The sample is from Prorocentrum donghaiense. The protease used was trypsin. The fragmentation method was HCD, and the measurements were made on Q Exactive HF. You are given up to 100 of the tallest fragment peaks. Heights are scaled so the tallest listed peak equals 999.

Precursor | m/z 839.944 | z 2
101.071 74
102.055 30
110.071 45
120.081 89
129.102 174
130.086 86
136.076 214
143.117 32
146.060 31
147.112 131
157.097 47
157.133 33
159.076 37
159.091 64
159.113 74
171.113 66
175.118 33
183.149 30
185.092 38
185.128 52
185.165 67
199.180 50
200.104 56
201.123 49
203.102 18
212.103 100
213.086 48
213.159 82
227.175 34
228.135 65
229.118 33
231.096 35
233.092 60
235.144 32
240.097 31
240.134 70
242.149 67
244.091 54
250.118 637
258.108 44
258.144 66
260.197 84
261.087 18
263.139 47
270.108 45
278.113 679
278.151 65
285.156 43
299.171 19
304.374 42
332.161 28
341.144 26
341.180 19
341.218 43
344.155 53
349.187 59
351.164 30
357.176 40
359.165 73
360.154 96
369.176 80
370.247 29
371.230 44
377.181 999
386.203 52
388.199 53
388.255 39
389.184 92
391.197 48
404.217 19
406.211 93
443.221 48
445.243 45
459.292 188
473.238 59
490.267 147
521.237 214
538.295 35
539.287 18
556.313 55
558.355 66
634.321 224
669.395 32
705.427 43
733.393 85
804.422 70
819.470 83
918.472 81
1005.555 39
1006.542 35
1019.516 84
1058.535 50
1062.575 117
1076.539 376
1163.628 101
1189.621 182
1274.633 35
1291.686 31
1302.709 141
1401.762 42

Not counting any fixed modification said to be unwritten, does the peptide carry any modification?
No, none to report.

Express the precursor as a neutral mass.
It is 1677.873 Da, since (m/z − 1.00728) × 2 gives that value.

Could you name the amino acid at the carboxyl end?
Lysine, K.

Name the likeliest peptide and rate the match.
NYVLLGTNAVIDQMK - 99%

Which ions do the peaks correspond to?
mz,ion
377.181,b3
278.113,b2
250.118,a2
1076.539,y10
634.321,y5
136.076,Y immonium
521.237,y4
1189.621,y11
129.102,y1-H2O
490.267,b4
1302.709,y12
147.112,y1
360.154,b3-NH3
406.211,y3
389.184,y3-NH3
130.086,y1-NH3
733.393,y6
1019.516,y9
213.159,int. VL
918.472,y8
101.071,Q immonium
804.422,y7
185.165,int. VL-CO
171.113,int. LG
278.151,y2
473.238,b4-NH3
349.187,a3
244.091,int. DQ
388.199,y3-H2O
344.155,int. GTNA
386.203,int. LGTN
199.180,int. LL-CO
1058.535,y10-H2O
201.123,int. ID-CO
263.139,int. YV
285.156,int. NAV
357.176,int. IDQ
159.076,int. GT
227.175,int. LL
229.118,int. ID
143.117,int. LG-CO
235.144,int. YV-CO
261.087,b2-NH3

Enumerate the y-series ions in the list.
y1, y2, y3, y4, y5, y6, y7, y8, y9, y10, y11 and y12.

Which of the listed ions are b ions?
b2, b3 and b4.